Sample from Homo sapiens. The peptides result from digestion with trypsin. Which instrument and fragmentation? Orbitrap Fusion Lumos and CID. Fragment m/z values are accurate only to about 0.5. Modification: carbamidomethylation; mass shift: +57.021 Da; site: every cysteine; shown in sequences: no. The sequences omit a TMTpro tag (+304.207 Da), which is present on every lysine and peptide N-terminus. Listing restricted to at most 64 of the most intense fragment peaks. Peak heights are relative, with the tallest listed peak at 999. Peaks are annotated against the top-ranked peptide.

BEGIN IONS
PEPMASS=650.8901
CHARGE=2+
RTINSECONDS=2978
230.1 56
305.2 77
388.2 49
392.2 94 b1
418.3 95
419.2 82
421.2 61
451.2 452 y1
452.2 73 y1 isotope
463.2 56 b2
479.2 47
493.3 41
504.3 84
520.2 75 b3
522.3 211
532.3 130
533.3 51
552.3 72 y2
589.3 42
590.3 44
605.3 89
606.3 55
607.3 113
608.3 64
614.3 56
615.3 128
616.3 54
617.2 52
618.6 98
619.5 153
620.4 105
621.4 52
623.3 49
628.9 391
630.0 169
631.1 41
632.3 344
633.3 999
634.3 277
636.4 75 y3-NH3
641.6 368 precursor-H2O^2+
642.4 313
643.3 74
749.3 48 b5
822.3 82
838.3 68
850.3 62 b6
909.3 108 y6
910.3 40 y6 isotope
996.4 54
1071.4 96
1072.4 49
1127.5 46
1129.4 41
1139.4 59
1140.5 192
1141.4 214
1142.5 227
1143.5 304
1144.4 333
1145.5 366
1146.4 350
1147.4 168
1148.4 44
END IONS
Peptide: SAGQTTK
Estimated confidence: highly likely
Precursor mass error: +1.0 ppm
Matched intensity: 17%
Bonds covered: 5 of 6
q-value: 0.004
Protein's organism: Homo sapiens
Precursor neutral mass: 1299.766 Da
Order not shown by the fragments: Q4-T5